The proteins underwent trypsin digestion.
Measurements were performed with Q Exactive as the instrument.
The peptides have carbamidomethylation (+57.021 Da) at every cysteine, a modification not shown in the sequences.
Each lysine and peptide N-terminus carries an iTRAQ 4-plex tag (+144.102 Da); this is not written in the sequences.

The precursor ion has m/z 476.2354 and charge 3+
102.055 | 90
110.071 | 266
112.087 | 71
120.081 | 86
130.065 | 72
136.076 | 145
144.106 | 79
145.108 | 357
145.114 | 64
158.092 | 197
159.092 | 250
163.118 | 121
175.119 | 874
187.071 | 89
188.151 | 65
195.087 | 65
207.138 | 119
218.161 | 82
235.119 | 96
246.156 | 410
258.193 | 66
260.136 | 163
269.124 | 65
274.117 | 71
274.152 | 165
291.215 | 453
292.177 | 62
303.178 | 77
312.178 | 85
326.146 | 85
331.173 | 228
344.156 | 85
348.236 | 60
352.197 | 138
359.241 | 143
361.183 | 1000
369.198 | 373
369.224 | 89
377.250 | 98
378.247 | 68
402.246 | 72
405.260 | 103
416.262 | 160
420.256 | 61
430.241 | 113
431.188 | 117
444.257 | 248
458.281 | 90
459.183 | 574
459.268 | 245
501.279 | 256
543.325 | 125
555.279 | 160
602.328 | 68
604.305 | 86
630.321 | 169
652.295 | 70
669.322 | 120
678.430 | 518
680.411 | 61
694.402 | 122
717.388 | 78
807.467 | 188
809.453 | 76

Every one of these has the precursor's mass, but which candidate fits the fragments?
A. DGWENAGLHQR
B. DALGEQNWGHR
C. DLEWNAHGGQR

Answer B: DALGEQNWGHR. Ion matches (b and y): 3 for A, 10 for B and 3 for C.

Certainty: 99%
Assigned peaks:
immonium E: 102.055
immonium H: 110.071
immonium R-NH3: 112.087
intact tag: 145.108
y1-NH3: 158.092
immonium W: 159.092
y1: 175.119
b1: 260.136
a2: 303.178
y2: 312.178
b2: 331.173
y3: 369.198
a3: 416.262
b3: 444.257
b4: 501.279
y4: 555.279
a5: 602.328
b5: 630.321
y5-NH3: 652.295
y5: 669.322